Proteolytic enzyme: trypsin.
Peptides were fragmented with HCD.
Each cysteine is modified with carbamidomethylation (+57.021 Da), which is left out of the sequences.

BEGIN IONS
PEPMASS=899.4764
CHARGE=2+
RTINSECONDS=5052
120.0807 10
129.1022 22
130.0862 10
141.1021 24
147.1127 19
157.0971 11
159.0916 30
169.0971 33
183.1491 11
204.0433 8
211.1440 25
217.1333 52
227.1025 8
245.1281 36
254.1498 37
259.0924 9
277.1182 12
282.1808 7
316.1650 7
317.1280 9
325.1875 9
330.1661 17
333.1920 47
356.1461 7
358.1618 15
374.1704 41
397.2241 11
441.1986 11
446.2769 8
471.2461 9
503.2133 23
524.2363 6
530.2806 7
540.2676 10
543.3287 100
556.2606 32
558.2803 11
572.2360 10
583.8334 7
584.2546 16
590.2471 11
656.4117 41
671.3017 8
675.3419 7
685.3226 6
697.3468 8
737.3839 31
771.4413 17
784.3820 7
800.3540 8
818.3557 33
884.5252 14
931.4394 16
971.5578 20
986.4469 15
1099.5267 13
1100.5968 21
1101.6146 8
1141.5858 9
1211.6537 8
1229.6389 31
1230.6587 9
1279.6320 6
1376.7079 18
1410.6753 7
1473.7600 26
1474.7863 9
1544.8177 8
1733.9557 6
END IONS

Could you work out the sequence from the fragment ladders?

The neutral mass is 1796.938 Da for the 2+ precursor at m/z 899.4764.

The y-ion series, read from the C-terminus, with a start of 19.018 (water plus a proton):
y1 147.1127: +128.0949 = K
y2 333.1920: +186.0793 = W
y3 446.2769: +113.0849 = L/I
y4 543.3287: +97.0518 = P
y5 656.4117: +113.0830 = L/I
y6 771.4413: +115.0296 = D
y7 884.5252: +113.0839 = L/I
y8 971.5578: +87.0326 = S
y9 1100.5968: +129.0390 = E
y10 1229.6389: +129.0421 = E
y11 1376.7079: +147.0690 = F
y12 1473.7600: +97.0521 = P
From the final y ion to the whole peptide (MH+): 324.19 = an unassigned stretch

Reading from the N-terminal end, the b series starts at a proton (1.007):
b? 157.0971: +156.0898 = perhaps R, or G + V (order unknown)
b? 254.1498: +97.0527 = P
b? 325.1875: +71.0377 = A

The steps fix (156.0898 Da)PAPFEESLDLPLWK, where a mass stands for residues that they leave open. L stands for leucine or isoleucine, which have the same mass.

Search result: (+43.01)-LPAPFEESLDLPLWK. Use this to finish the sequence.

(+43.01)-L accounts for the 156.0898 gap (calc. 156.090).
Whole peptide: calculated 1796.935 Da, measured 1796.938.

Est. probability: 99%
Fragment matches:
| m/z | ion |
|---|---|
| 120.0807 | Imm-F |
| 129.1022 | a1 |
| 130.0862 | y1-17 |
| 141.1021 | internal-PA-28 |
| 147.1127 | y1 |
| 157.0971 | b1 |
| 159.0916 | Imm-W |
| 169.0971 | internal-PA |
| 183.1491 | internal-LP-28 |
| 211.1440 | internal-LP |
| 217.1333 | internal-PF-28 |
| 245.1281 | internal-PF |
| 254.1498 | b2 |
| 259.0924 | internal-EE |
| 277.1182 | internal-FE |
| 316.1650 | y2-17 |
| 325.1875 | b3 |
| 330.1661 | internal-ESL |
| 333.1920 | y2 |
| 374.1704 | internal-PFE |
| 397.2241 | internal-PLW |
| 446.2769 | y3 |
| 503.2133 | internal-PFEE |
| 543.3287 | y4 |
| 590.2471 | internal-PFEES |
| 656.4117 | y5 |
| 671.3017 | internal-PAPFEE |
| 737.3839 | y12^2+ |
| 771.4413 | y6 |
| 884.5252 | y7 |
| 971.5578 | y8 |
| 1100.5968 | y9 |
| 1229.6389 | y10 |
| 1376.7079 | y11 |
| 1473.7600 | y12 |